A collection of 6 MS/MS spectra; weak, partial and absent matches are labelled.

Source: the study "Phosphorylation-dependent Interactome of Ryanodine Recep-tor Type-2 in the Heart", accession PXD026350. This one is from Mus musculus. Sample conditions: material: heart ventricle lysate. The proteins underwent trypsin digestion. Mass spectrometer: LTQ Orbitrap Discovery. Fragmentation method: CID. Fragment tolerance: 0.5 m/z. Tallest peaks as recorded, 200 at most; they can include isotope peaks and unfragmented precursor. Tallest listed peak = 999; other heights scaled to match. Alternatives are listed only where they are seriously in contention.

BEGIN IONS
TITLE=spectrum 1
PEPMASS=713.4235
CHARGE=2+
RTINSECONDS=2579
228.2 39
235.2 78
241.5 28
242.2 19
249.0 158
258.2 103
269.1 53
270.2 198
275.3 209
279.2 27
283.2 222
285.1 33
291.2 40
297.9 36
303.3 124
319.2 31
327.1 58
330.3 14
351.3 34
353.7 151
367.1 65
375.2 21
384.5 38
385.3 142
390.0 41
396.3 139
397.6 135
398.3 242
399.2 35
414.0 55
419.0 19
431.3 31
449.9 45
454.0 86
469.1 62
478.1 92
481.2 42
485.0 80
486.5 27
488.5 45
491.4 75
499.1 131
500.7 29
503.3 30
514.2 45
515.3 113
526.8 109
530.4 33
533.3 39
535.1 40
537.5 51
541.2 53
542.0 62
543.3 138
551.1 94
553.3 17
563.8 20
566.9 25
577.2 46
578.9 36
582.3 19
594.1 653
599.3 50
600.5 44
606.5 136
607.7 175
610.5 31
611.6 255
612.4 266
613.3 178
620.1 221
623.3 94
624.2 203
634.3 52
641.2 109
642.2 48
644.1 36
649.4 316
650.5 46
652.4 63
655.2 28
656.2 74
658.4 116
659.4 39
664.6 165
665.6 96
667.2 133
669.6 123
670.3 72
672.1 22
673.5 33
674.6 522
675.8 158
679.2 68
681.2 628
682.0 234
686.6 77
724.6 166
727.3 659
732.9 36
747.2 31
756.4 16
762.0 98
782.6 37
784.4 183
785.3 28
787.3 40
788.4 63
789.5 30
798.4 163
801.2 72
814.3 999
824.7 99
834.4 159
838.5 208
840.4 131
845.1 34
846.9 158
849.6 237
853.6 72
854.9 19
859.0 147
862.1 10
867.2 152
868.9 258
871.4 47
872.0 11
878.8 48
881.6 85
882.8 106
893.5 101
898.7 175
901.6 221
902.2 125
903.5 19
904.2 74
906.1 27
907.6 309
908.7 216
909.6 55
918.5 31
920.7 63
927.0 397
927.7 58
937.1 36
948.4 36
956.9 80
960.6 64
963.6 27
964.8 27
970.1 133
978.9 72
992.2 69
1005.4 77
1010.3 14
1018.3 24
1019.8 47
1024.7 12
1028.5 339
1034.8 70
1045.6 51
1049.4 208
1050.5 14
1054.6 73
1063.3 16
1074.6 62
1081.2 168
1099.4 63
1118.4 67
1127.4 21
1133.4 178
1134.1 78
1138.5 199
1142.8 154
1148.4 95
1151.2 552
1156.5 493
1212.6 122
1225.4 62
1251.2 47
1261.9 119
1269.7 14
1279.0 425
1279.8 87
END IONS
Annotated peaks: 275.3 [y2 +QK] | 727.3 [y6] | 814.3 [y7 +S] | 1028.5 [y9 +TL] | 1156.5 [y11 +GA] | 270.2 [b2 +(cam)-VL] | 327.1 [b3 +G] | 398.3 [b4 +A] | 499.1 [b5 +T] | 1279.8 [b12] | 1138.5 [y11-H2O] | 481.2 [b5-H2O] | 681.2 [b7-H2O] | 399.2 [b4 isotope] | 682.0 [b7-H2O isotope]
Sequence: (cam)-VLGATLSPELIQK
P(correct): 75%
Precursor neutral mass: 1424.832 Da

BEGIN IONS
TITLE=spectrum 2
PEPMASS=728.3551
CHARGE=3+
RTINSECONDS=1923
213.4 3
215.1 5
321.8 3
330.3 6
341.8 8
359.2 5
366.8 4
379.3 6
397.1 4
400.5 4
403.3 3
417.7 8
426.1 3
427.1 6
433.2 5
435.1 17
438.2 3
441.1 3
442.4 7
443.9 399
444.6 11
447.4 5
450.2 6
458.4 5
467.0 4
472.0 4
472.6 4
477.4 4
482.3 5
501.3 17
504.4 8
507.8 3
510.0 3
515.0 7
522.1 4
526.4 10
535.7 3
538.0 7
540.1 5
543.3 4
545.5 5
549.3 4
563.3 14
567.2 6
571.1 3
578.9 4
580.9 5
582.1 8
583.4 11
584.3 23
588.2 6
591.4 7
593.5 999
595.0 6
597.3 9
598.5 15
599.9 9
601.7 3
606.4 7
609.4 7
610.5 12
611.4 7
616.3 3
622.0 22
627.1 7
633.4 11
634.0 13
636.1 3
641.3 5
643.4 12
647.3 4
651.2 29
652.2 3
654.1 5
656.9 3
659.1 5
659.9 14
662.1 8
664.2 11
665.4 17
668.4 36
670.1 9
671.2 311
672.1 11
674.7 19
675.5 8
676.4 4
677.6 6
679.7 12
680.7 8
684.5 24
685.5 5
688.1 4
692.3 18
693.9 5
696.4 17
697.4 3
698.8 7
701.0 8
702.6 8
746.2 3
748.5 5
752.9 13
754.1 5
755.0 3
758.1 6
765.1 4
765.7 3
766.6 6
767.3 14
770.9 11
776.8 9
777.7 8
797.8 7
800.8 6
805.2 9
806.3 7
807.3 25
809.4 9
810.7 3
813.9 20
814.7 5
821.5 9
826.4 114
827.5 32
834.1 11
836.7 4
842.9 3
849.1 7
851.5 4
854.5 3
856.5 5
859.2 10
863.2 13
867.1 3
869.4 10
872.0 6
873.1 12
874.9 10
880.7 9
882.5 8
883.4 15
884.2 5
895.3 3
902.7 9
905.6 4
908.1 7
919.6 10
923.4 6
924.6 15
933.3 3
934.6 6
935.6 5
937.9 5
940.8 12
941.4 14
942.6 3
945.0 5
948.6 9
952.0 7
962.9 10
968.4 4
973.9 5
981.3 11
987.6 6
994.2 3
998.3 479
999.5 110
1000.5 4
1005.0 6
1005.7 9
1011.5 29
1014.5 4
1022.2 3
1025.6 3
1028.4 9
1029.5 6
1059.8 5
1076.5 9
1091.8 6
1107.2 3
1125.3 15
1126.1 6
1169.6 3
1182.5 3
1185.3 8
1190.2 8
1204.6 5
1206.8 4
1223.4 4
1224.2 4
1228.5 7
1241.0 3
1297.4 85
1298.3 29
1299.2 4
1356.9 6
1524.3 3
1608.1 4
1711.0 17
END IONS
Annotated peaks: 443.9 [y7++] | 593.5 [y10++ +PSD] | 651.2 [y11++ +D] | 671.2 [y17+++] | 998.3 [b8] | 1297.4 [b11 +PSD] | 584.3 [y10-H2O++] | 999.5 [b8 isotope] | 1298.3 [b11 isotope]
Sequence: (cam)-DLPNRTEDPSDPERTVER
P(correct): 25%
Precursor neutral mass: 2182.043 Da

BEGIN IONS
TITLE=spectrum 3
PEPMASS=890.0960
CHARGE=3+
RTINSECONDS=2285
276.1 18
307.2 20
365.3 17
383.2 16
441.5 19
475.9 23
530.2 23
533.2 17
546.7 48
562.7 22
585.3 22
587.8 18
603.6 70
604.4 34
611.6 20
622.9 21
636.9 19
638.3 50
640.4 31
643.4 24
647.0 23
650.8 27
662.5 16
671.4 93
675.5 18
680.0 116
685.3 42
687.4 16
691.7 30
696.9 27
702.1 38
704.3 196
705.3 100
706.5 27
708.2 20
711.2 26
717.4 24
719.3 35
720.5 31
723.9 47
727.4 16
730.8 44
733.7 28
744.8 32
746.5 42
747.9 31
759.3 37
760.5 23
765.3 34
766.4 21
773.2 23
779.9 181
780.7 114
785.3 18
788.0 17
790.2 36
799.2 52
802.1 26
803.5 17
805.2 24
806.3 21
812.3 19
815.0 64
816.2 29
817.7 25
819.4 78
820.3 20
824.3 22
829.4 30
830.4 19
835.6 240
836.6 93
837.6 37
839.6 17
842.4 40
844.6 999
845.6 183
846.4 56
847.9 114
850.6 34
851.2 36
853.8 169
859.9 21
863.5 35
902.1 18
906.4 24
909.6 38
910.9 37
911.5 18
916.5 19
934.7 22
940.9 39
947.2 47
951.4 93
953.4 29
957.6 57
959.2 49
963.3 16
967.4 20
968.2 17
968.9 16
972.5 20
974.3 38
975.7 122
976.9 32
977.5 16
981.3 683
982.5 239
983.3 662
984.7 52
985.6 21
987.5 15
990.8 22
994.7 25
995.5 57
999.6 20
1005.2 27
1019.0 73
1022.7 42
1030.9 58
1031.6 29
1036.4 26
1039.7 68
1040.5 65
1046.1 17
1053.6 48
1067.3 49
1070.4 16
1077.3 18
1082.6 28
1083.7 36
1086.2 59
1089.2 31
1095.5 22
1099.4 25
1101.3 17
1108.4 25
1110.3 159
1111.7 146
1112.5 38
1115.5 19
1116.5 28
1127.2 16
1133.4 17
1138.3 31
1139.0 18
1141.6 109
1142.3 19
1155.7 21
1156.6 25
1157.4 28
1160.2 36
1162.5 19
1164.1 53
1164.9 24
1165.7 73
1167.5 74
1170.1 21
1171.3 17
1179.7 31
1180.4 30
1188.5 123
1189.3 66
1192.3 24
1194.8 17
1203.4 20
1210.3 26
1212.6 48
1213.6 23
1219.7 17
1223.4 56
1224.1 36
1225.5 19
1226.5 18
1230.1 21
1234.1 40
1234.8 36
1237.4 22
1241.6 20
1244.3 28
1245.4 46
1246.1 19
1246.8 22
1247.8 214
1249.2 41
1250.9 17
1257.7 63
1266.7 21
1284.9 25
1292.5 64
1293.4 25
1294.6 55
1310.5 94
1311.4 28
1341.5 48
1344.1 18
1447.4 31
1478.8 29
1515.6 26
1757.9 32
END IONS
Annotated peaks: 819.4 [y7] | 680.0 [y12++] | 779.9 [y14++ +LS] | 844.6 [y15++ +E] | 975.7 [y17++ +FD] | 719.3 [b6] | 981.3 [b8 +FD] | 1110.3 [b9 +E] | 1310.5 [b11 +LS] | 983.3 [b17++] | 1247.8 [b22++] | 704.3 [y6 or b12++] | 835.6 [y15-H2O++ or y15-NH3++] | 1188.5 [y21-NH3++ or y21-H2O++] | 820.3 [y7 isotope] | 982.5 [b8 isotope] | 1311.4 [b11 isotope]
Sequence: (cam)-AFTGREFDELSPSAQRDAC(cam)LNAR
P(correct): 60%
Precursor neutral mass: 2667.266 Da

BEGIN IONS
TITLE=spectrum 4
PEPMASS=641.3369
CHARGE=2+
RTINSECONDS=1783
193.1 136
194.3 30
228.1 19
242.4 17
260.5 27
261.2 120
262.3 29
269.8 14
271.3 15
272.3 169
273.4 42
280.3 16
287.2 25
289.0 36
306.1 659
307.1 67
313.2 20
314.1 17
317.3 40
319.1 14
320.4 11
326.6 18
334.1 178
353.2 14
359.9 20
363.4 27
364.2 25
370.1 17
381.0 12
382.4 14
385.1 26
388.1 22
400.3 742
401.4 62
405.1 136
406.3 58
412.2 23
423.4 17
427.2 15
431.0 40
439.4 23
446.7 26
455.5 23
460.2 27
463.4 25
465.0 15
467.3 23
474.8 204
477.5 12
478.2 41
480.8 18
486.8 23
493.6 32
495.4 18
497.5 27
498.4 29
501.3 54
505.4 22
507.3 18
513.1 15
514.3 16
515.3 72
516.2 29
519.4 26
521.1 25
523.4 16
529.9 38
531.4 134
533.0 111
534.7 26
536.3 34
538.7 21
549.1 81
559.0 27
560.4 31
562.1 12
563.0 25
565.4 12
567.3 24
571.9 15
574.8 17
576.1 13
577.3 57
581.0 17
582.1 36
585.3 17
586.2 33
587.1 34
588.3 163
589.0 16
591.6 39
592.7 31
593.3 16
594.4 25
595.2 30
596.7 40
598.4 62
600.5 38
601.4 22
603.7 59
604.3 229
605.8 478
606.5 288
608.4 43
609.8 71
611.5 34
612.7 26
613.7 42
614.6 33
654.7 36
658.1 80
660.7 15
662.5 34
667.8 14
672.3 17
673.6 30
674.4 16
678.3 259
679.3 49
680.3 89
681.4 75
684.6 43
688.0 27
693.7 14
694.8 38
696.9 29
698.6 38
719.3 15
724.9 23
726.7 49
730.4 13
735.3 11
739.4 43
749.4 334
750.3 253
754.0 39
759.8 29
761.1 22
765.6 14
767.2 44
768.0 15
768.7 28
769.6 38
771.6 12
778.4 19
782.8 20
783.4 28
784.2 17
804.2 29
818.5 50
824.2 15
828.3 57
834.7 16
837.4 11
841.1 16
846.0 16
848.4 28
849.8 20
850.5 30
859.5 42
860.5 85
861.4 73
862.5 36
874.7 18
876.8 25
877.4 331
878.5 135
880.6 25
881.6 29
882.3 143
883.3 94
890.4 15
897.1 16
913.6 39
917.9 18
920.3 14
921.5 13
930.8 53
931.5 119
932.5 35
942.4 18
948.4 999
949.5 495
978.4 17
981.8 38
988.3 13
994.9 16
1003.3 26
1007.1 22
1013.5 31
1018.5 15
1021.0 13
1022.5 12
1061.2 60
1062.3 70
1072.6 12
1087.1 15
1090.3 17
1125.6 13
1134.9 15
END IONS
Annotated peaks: 272.3 [y2 +PR] | 400.3 [y3 +K] | 678.3 [y5 +YD] | 749.4 [y6 +A] | 877.4 [y7 +Q] | 948.4 [y8 +A] | 474.8 [y8++] | 531.4 [y9++ +I] | 334.1 [b2 +(cam)-YI] | 405.1 [b3 +A] | 533.0 [b4 +Q] | 604.3 [b5 +A] | 882.3 [b7 +YD] | 931.5 [y8-NH3] | 586.2 [b5-H2O] | 193.1 [a1] | 306.1 [a2] | 401.4 [y3 isotope] | 679.3 [y5 isotope] | 878.5 [y7 isotope] | 883.3 [b7 isotope] | 932.5 [y8-NH3 isotope] | 949.5 [y8 isotope]
Sequence: (cam)-YIAQAYDKPR
P(correct): 85%
Molecular formula: C58H88N16O17; Precursor neutral mass: 1280.659 Da; Order taken from the database: Y6-D7, P9-R10

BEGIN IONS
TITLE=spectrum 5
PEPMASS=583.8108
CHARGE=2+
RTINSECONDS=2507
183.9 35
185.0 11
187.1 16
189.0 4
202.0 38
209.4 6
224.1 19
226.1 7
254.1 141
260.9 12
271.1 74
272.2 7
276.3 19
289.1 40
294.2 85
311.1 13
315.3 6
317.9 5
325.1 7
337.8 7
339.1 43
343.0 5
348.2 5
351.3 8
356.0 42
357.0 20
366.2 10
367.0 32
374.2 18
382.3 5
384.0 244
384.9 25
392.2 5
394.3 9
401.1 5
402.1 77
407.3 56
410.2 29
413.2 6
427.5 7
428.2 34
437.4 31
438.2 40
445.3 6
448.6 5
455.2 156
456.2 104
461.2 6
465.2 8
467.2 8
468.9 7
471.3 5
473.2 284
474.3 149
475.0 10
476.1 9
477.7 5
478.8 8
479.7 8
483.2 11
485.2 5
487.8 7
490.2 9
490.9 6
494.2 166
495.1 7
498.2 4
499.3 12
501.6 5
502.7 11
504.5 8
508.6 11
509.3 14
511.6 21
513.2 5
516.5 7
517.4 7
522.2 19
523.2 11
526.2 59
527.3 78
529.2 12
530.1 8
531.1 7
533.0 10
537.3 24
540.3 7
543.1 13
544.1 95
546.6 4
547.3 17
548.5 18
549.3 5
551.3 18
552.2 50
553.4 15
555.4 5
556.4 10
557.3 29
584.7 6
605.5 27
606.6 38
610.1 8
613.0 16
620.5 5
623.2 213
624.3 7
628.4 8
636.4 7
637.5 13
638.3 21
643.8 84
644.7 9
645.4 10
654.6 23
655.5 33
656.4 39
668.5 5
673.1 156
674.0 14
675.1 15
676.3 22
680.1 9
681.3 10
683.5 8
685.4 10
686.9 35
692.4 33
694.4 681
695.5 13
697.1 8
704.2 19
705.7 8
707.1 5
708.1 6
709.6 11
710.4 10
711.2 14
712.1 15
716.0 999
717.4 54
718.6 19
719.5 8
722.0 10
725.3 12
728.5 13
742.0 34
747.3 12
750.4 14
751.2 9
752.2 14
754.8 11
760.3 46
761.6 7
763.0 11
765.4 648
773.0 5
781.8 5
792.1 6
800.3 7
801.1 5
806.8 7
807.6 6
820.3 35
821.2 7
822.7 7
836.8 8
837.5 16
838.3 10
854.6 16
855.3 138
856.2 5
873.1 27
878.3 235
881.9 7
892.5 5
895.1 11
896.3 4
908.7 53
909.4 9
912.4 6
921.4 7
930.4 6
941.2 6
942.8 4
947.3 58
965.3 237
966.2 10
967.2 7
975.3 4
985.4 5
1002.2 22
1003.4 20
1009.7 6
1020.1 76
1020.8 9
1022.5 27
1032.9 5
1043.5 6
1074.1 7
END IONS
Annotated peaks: 294.2 [y2 +FK] | 407.3 [y3 +I] | 494.2 [y4 +S] | 623.2 [y5 +E] | 694.4 [y6 +A] | 765.4 [y7 +A] | 878.3 [y8 +L] | 965.3 [y9 +S] | 1022.5 [y10 +G] | 202.0 [b2 +(cam)-SG] | 289.1 [b3 +S] | 402.1 [b4 +L] | 473.2 [b5 +A] | 544.1 [b6 +A] | 673.1 [b7 +E] | 760.3 [b8 +S] | 676.3 [y6-H2O] | 183.9 [b2-H2O] | 271.1 [b3-H2O] | 384.0 [b4-H2O] | 455.2 [b5-H2O] | 526.2 [b6-H2O] | 855.3 [b9-H2O] | 384.9 [b4-H2O isotope] | 495.1 [y4 isotope] | 624.3 [y5 isotope] | 674.0 [b7 isotope] | 695.5 [y6 isotope] | 856.2 [b9-H2O isotope] | 966.2 [y9 isotope]
Sequence: (cam)-SGSLAAESIFK
P(correct): 80%
Precursor neutral mass: 1165.607 Da

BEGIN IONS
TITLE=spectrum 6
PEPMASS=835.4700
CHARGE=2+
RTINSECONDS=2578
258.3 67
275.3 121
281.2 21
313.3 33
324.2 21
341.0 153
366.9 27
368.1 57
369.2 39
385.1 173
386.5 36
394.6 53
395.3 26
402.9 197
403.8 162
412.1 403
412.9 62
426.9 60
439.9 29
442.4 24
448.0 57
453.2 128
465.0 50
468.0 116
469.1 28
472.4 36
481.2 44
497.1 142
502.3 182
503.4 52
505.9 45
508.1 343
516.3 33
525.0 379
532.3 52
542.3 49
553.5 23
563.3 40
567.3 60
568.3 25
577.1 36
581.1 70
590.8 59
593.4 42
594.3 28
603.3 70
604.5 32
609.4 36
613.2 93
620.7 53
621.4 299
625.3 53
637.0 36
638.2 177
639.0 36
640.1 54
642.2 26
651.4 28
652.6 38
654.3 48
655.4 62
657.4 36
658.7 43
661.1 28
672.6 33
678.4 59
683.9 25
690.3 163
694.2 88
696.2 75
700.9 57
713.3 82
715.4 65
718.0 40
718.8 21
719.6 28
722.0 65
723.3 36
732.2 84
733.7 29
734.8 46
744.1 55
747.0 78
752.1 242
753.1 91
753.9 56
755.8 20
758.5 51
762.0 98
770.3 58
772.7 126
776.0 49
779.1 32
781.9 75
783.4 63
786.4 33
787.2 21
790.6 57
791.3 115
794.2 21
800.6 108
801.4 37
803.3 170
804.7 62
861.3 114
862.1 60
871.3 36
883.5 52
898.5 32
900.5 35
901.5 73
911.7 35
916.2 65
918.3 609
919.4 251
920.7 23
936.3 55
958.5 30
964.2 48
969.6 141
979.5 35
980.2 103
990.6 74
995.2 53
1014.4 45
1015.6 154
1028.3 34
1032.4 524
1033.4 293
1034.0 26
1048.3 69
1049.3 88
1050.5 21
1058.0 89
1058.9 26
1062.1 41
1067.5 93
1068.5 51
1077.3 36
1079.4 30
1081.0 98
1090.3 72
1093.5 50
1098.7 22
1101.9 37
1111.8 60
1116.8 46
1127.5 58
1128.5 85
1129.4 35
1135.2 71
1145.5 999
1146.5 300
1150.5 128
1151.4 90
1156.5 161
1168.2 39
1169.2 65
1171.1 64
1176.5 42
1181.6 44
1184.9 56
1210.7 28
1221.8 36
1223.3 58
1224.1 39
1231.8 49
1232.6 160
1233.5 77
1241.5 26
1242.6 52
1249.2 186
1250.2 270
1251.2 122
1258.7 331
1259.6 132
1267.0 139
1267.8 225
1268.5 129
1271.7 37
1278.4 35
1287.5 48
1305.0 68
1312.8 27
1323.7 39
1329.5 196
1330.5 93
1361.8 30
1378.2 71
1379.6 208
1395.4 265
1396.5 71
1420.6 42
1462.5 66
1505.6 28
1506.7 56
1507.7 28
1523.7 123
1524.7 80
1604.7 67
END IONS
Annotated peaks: 402.9 [y3 +QQK] | 502.3 [y4 +V] | 603.3 [y5 +T] | 690.3 [y6 +S] | 861.3 [y8 +GN] | 918.3 [y9 +G] | 1032.4 [y10 +N] | 1145.5 [y11 +L] | 1258.7 [y12 +I] | 1329.5 [y13 +A] | 341.0 [b3 +(cam)-LGI] | 412.1 [b4 +A] | 525.0 [b5 +I] | 638.2 [b6 +L] | 752.1 [b7 +N] | 980.2 [b10 +GGN] | 1067.5 [b11 +S] | 1395.4 [b14 +TVQ] | 1523.7 [b15 +Q] | 385.1 [y3-H2O] | 1128.5 [y11-NH3] | 791.3 [b8-H2O] | 1049.3 [b11-H2O] | 1150.5 [b12-H2O] | 1505.6 [b15-H2O] | 497.1 [a5] | 412.9 [b4 isotope] | 503.4 [y4 isotope] | 753.1 [b7 isotope] | 862.1 [y8 isotope] | 919.4 [y9 isotope] | 1033.4 [y10 isotope] | 1068.5 [b11 isotope] | 1129.4 [y11-NH3 isotope] | 1146.5 [y11 isotope] | 1259.6 [y12 isotope] | 1330.5 [y13 isotope] | 1396.5 [b14 isotope] | 1524.7 [b15 isotope]
Sequence: (cam)-LGIAILNGGNSTVQQK
P(correct): 75%
Precursor neutral mass: 1668.925 Da